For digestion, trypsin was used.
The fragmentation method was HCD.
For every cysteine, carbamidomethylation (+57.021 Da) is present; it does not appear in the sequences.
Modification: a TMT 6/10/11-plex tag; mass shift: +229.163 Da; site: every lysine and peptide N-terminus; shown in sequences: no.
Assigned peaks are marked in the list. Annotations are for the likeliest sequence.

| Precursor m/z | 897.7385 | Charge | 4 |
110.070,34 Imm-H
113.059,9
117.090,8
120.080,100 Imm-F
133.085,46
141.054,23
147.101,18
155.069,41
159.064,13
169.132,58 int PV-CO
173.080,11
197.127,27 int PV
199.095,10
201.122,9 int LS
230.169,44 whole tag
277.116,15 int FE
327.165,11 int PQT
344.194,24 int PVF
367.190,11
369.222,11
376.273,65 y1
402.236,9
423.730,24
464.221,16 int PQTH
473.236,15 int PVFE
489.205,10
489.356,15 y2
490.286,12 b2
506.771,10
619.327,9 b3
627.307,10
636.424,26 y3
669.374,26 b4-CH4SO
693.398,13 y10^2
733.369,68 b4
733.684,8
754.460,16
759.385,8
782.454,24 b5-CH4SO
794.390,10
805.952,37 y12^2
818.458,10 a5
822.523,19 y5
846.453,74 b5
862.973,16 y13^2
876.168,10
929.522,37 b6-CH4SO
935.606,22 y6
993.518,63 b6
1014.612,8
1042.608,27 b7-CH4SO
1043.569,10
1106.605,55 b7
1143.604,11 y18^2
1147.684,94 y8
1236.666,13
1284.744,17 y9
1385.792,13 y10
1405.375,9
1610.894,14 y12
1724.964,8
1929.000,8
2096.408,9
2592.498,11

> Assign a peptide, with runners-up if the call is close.
* M[+15.9949]LENIFLPVFEATINPQTHPDLSVFLK | secure